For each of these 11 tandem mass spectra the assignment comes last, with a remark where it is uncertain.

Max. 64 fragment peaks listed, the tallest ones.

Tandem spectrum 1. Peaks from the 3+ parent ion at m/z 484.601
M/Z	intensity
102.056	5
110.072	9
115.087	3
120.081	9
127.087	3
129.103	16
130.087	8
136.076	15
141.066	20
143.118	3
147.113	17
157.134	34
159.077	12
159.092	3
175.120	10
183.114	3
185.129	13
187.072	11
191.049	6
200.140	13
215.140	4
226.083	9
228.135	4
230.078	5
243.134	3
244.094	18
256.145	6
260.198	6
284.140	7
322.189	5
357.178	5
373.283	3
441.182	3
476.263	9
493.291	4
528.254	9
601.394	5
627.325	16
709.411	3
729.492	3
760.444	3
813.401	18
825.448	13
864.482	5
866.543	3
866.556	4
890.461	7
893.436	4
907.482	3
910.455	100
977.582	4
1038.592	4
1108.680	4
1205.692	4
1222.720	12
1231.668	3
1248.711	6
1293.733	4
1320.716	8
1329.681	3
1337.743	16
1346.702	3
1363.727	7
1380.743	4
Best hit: unidentified

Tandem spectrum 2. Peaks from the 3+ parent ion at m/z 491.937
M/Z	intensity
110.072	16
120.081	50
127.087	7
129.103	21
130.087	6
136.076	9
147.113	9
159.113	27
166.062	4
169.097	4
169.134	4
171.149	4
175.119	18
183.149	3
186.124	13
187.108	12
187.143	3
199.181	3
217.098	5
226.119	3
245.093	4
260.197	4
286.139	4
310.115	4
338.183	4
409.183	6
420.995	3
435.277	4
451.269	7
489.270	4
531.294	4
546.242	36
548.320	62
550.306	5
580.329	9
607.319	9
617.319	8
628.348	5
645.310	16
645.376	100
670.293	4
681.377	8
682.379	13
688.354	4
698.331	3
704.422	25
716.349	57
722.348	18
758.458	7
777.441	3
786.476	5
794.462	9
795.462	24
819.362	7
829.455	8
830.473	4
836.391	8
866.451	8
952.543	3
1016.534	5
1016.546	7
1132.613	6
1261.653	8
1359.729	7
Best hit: N(deam)GHVHVALPPLYR
Match confidence: 98%
Labelled peaks: 645.376 is y5, 548.320 is y4, 716.349 is b7, 546.242 is b5, 175.119 is y1, 110.072 is immonium H, 645.310 is b6, 136.076 is immonium Y, 617.319 is a6, 758.458 is y6, 451.269 is y3, 409.183 is b4, 628.348 is y5-NH3, 531.294 is y4-NH3, 338.183 is y2, 310.115 is b3, 688.354 is a7

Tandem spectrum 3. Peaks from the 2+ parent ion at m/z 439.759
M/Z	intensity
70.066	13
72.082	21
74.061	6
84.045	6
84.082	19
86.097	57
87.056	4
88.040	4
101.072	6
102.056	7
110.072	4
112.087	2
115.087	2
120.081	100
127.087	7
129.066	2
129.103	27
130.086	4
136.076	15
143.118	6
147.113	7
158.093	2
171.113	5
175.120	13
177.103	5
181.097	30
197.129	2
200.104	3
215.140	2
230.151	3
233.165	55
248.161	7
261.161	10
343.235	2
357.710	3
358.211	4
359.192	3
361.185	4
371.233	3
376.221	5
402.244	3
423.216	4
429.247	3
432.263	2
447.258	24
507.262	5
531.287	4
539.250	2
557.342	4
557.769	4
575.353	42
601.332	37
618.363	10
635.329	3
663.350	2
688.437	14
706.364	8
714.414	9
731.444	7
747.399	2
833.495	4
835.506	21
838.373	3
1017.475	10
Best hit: FLK(carb)AQTK
Match confidence: 90%
Labelled peaks: 120.081 is immonium F, 86.097 is immonium L/I, 233.165 is a2, 601.332 is y5-NH3, 129.103 is y1-H2O, 447.258 is y4, 84.082 is immonium K-NH3, 261.161 is b2, 618.363 is y5, 714.414 is y6-NH3, 248.161 is y2, 147.113 is y1, 731.444 is y6, 84.045 is immonium Q-NH3, 101.072 is immonium Q, 74.061 is immonium T, 376.221 is y3, 130.086 is y1-NH3, 358.211 is y3-H2O, 359.192 is y3-NH3, 230.151 is y2-H2O, 357.710 is y6-NH3^2, 200.104 is AQ internal, 429.247 is y4-H2O, 432.263 is b3

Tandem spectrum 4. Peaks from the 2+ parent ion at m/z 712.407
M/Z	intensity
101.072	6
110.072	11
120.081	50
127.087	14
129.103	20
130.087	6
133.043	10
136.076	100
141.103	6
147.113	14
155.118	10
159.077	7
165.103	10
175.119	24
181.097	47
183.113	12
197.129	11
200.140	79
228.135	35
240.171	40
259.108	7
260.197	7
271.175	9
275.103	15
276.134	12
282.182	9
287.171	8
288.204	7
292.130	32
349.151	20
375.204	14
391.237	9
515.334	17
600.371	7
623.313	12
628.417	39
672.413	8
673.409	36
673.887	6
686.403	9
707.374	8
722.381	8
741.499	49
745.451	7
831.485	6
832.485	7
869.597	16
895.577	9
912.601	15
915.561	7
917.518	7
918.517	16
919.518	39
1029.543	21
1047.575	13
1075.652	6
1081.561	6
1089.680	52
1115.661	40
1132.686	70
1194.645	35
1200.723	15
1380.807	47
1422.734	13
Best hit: YQGYK(carb)IINILR
Match confidence: 90%
Labelled peaks: 136.076 is immonium Y, 1132.686 is y9, 741.499 is y6, 1115.661 is y9-NH3, 628.417 is y5, 292.130 is b2, 175.119 is y1, 349.151 is b3, 515.334 is y4, 912.601 is y7, 275.103 is b2-NH3, 895.577 is y7-NH3, 271.175 is y2-NH3, 288.204 is y2, 101.072 is immonium Q

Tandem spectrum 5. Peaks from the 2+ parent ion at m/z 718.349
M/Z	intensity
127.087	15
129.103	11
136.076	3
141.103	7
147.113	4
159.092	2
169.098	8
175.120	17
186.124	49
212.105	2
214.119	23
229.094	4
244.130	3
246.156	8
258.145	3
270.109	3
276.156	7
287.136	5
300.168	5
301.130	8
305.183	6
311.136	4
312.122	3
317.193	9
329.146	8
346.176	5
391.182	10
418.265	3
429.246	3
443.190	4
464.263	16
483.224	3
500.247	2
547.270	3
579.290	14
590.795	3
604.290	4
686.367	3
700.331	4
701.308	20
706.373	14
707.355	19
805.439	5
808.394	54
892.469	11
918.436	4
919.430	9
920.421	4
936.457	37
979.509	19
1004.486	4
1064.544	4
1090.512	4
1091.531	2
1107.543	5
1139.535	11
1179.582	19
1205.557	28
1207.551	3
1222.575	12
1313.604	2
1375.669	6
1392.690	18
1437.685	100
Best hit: NVDK(carb)QTQDFAAR
Match confidence: 90%
Labelled peaks: 808.394 is y7, 186.124 is a2, 936.457 is y8, 1205.557 is y10-NH3, 214.119 is b2, 707.355 is y6, 175.120 is y1, 464.263 is y4, 579.290 is y5, 1222.575 is y10, 919.430 is y8-NH3, 317.193 is y3, 329.146 is b3, 246.156 is y2, 287.136 is DK(carb) internal, 300.168 is y3-NH3, 311.136 is b3-H2O, 918.436 is y8-H2O, 483.224 is b4-NH3, 312.122 is b3-NH3, 500.247 is b4

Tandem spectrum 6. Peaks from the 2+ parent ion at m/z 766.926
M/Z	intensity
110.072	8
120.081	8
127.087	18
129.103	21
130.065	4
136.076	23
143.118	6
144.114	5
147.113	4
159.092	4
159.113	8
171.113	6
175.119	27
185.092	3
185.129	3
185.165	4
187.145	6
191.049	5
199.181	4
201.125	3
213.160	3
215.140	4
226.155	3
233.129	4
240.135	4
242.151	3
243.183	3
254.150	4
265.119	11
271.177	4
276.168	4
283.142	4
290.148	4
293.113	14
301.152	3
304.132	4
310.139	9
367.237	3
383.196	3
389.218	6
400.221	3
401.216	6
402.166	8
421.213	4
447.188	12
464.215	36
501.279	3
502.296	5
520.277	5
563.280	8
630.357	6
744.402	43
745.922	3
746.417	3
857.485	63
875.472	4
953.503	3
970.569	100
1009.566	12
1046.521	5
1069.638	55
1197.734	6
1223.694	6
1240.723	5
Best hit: YEK(carb)VIINQIVDR
Match confidence: 90%
Labelled peaks: 970.569 is y8, 857.485 is y7, 1069.638 is y9, 744.402 is y6, 464.215 is b3, 175.119 is y1, 136.076 is immonium Y, 293.113 is b2, 447.188 is b3-NH3, 265.119 is a2, 563.280 is b4, 630.357 is y5, 389.218 is y3, 502.296 is y4, 185.165 is VI-CO internal, 271.177 is K(carb)V internal, 290.148 is y2, 283.142 is EK(carb)-H2O internal, 243.183 is K(carb)V-CO internal, 213.160 is VI internal, 400.221 is EK(carb)V internal, 242.151 is QI internal, 301.152 is EK(carb) internal

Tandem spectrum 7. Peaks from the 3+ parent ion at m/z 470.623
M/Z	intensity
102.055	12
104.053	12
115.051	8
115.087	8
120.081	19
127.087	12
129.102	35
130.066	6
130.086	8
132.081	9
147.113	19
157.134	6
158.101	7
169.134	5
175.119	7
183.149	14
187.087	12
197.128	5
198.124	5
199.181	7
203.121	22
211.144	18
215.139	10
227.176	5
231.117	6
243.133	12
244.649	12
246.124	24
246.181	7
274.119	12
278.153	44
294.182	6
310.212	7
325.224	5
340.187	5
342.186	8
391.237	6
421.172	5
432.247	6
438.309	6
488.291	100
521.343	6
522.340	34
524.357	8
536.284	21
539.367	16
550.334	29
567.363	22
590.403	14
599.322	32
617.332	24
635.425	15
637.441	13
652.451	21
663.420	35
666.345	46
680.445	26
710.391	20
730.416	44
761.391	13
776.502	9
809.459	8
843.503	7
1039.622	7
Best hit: K(carb)AKPVLLEPIMK
Match confidence: 65%
Not ruled out: KAK(carb)PVLLEPIMK 20%
The doubt is over which residue is modified.
Labelled peaks (top candidate): 488.291 is y4, 278.153 is y2, 730.416 is y6, 129.102 is y1-H2O, 663.420 is b6-NH3, 599.322 is y5-H2O, 550.334 is b5-NH3, 680.445 is b6, 617.332 is y5, 567.363 is b5, 652.451 is a6, 147.113 is y1, 211.144 is PI internal, 539.367 is a5, 183.149 is PI-CO internal, 244.649 is y4^2, 102.055 is immonium E, 243.133 is LE internal, 104.053 is immonium M, 215.139 is LE-CO internal, 776.502 is b7-NH3, 342.186 is PIM internal, 130.086 is y1-NH3, 1039.622 is y9, 843.503 is y7, 310.212 is PVL internal, 199.181 is LL-CO internal, 438.309 is KPVL internal, 391.237 is y3, 325.224 is KPV internal, 169.134 is PV-CO internal, 340.187 is LEP internal, 197.128 is PV internal, 227.176 is LL internal

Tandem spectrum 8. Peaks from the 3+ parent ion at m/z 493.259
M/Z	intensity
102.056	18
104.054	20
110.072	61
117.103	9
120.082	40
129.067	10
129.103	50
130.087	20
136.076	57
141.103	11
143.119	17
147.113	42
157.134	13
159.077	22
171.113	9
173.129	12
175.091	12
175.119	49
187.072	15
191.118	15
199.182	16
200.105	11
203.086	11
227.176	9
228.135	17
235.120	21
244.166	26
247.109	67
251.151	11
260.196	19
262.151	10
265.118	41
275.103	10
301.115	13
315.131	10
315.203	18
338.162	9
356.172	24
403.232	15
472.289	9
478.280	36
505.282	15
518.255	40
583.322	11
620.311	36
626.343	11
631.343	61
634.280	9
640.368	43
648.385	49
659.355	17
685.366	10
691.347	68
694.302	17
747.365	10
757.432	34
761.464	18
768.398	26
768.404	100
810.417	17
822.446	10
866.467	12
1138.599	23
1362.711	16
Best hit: MAAQEGQIGLPHPK picked at isotope +1
Match confidence: 98%
Labelled peaks: 110.072 is immonium H, 129.103 is y1-H2O, 648.385 is y6, 147.113 is y1, 478.280 is y4, 244.166 is y2, 130.087 is y1-NH3, 104.054 is immonium M, 102.056 is immonium E, 761.464 is y7, 191.118 is y3^2, 175.091 is a2, 203.086 is b2

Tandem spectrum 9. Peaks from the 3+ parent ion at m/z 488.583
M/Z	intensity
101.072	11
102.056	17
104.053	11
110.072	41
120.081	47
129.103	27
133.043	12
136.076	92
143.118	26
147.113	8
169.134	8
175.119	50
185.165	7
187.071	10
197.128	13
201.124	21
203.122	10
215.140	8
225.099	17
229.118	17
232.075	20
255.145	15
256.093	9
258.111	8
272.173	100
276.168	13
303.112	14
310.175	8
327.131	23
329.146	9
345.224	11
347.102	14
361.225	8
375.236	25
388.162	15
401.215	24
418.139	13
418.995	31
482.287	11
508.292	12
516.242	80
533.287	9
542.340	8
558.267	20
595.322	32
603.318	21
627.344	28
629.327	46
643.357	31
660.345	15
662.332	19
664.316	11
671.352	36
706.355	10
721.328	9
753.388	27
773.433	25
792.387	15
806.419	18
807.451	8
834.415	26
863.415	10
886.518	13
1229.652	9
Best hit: GLSHYLYLDEPR picked at isotope +1
Match confidence: 50%
Not ruled out: GLSHYLYIDEPR picked at isotope +1 50%
The I/L forms fit the peaks equally well.
Labelled peaks (top candidate): 272.173 is y2, 136.076 is immonium Y, 516.242 is y4, 175.119 is y1, 629.327 is y5, 110.072 is immonium H, 671.352 is b6, 643.357 is a6, 143.118 is a2, 834.415 is b7, 401.215 is y3, 201.124 is LS internal, 558.267 is b5, 806.419 is a7, 102.056 is immonium E, 225.099 is SH internal, 229.118 is LD internal, 255.145 is y2-NH3, 388.162 is SHY internal, 792.387 is y6

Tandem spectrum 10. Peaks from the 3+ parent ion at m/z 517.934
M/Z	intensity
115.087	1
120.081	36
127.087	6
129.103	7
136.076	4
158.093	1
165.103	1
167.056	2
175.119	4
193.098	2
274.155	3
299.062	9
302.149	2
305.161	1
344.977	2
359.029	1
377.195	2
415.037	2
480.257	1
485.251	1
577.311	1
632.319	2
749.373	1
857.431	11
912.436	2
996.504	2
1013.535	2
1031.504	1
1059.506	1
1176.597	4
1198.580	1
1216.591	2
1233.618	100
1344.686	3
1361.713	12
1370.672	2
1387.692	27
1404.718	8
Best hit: FK(carb)EALRWM(ox)AANR
Match confidence: 25%
Labelled peaks: 1233.618 is y10, 120.081 is immonium F, 1387.692 is y11-NH3, 1404.718 is y11, 175.119 is y1, 302.149 is b2-NH3, 1216.591 is y10-NH3, 632.319 is b10^2, 158.093 is y1-NH3

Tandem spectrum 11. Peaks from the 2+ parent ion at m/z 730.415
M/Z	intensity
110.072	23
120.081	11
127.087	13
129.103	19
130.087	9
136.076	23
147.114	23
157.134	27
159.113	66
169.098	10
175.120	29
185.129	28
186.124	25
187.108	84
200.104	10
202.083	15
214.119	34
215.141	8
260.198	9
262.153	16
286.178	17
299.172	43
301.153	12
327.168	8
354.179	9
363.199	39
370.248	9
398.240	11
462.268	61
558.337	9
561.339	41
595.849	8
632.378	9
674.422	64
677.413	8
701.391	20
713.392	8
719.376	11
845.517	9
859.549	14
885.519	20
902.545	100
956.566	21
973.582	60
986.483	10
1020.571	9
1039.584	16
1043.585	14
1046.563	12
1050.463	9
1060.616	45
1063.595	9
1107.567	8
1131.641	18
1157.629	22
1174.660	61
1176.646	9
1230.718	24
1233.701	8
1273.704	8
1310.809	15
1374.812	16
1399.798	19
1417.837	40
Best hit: SVVNSAGK(carb)LVVTSR
Match confidence: 90%
Labelled peaks: 902.545 is y8, 187.108 is b2, 159.113 is a2, 674.422 is y6, 1174.660 is y11, 462.268 is y4, 973.582 is y9, 1060.616 is y10, 561.339 is y5, 363.199 is y3, 214.119 is VN internal, 175.120 is y1, 186.124 is VN-CO internal, 1157.629 is y11-NH3, 956.566 is y9-NH3, 885.519 is y8-NH3, 286.178 is b3, 262.153 is y2, 202.083 is NS internal, 1043.585 is y10-NH3, 301.153 is VNS internal, 169.098 is b2-H2O, 845.517 is y7

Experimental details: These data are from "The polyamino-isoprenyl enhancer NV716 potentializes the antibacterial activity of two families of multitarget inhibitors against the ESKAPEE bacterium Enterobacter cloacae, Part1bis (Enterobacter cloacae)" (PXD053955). The biological material was derived from Enterobacter cloacae. Proteolysis: trypsin. Instrument used: Q Exactive Plus. Fragment peaks have been charge-reduced to 1+ wherever their charge could be determined.